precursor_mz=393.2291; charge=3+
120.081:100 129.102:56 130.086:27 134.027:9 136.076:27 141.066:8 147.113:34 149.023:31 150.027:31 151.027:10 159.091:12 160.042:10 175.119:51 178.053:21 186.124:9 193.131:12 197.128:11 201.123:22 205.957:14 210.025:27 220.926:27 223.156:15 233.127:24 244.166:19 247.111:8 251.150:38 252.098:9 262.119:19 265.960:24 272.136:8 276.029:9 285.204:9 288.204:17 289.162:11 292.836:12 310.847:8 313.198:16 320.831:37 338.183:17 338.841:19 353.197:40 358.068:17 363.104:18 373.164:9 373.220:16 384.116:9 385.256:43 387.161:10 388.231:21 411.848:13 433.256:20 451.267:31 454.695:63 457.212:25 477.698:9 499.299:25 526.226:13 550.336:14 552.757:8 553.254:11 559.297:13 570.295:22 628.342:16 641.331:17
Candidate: HLSLVENPLR [high, 99%]
Mods: none
Calculated monoisotopic mass: 1176.6615 Da
Mass error: +3.4 ppm
Matched intensity: 22%
Protein match: NACHT, LRR and PYD domains-containing protein 9 (NLRP9, Q7RTR0)
Taxon: Homo sapiens
Precursor neutral mass: 1176.665 Da
Residues whose order the peaks leave open: H1-L2
Fragment ions:
120.081 100 ?
129.102 56 ?
130.086 27 ?
134.027 9 ?
136.076 27 ?
141.066 8 ?
147.113 34 ?
149.023 31 ?
150.027 31 ?
151.027 10 ?
159.091 12 ?
160.042 10 ?
175.119 51 y1
178.053 21 ?
186.124 9 ?
193.131 12 y3^2
197.128 11 ?
201.123 22 ?
205.957 14 ?
210.025 27 ?
220.926 27 ?
223.156 15 a2
233.127 24 ?
244.166 19 ?
247.111 8 ?
251.150 38 b2
252.098 9 ?
262.119 19 ?
265.960 24 ?
272.136 8 ?
276.029 9 ?
285.204 9 ?
288.204 17 y2
289.162 11 ?
292.836 12 ?
310.847 8 ?
313.198 16 ?
320.831 37 ?
338.183 17 b3
338.841 19 ?
353.197 40 ?
358.068 17 ?
363.104 18 ?
373.164 9 ?
373.220 16 ?
384.116 9 ?
385.256 43 y3
387.161 10 ?
388.231 21 ?
411.848 13 ?
433.256 20 b4-18
451.267 31 b4
454.695 63 ?
457.212 25 ?
477.698 9 ?
499.299 25 y4
526.226 13 ?
550.336 14 b5
552.757 8 ?
553.254 11 ?
559.297 13 ?
570.295 22 ?
628.342 16 y5
641.331 17 ?

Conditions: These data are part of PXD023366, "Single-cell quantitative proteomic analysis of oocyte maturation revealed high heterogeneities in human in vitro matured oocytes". The material is from Homo sapiens. Single-cell label-free proteomics compared human oocytes at the germinal vesicle (immature) stage with metaphase II oocytes matured in vitro or in vivo, to describe protein changes during maturation and heterogeneity of in vitro matured oocytes. Several oocytes were often taken from the same donor. Conditions of this sample: material: oocyte (single cell); time: metaphase II; treatment: in vivo maturation. The protein sample was treated with trypsin for digestion. The peptide ions were fragmented by HCD; the mass spectrometer was Q Exactive HF.